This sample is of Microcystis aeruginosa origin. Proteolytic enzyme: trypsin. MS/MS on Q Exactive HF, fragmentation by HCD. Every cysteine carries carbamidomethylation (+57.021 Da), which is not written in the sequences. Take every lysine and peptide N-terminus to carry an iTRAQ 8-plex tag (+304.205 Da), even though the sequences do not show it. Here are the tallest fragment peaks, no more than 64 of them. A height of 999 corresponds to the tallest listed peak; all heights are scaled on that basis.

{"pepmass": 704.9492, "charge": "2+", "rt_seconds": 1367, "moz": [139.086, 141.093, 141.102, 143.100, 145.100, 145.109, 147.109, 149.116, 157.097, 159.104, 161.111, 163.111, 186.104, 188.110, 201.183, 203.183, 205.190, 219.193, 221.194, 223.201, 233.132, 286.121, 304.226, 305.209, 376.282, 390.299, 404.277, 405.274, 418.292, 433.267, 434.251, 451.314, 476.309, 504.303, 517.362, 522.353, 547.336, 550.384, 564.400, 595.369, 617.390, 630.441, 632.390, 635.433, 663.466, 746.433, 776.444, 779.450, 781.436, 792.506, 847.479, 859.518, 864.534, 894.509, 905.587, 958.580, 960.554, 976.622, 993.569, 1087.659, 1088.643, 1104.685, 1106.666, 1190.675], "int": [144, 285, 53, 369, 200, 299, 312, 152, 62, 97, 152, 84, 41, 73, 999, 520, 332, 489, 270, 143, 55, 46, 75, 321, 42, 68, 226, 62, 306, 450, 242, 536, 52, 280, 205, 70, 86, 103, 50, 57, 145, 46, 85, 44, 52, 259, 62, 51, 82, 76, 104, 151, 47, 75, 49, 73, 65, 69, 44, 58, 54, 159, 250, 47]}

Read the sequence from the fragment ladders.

Precursor at m/z 704.9492 and 2+, hence neutral mass 1407.884 Da.

y series, C-terminal residue first, counted from water plus a proton (19.018):
y1 451.314: +432.296 = K(+304.21)
y2 550.384: +99.070 = V
y3 663.466: +113.082 = L/I
y4 792.506: +129.040 = E
y5 905.587: +113.081 = L/I
y6 976.622: +71.035 = A
Whole peptide (MH+) minus the last y ion: 432.27 = Q with the terminal +304.21

b series, N-terminal end first, starting from the mass of a proton (1.007):
b1 433.267: +432.260 = Q with the terminal +304.21
b2 504.303: +71.036 = A
b3 617.390: +113.087 = L/I
b4 746.433: +129.043 = E
b5 859.518: +113.085 = L/I
b6 958.580: +99.062 = V
From the last b ion to the whole peptide (MH+, less water): 432.30 = K(+304.21)

Match: QALELVK, calculated mass 1407.891 Da. The steps do not tell L from I, so the letters chosen there are not shown by the ladders.

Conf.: firm, 99%
Assigned peaks: 451.314 [y1], 550.384 [y2], 663.466 [y3], 792.506 [y4], 905.587 [y5], 976.622 [y6], 433.267 [b1], 504.303 [b2], 617.390 [b3], 746.433 [b4], 859.518 [b5], 958.580 [b6], 405.274 [a1], 476.309 [a2], 305.209 [tag ion]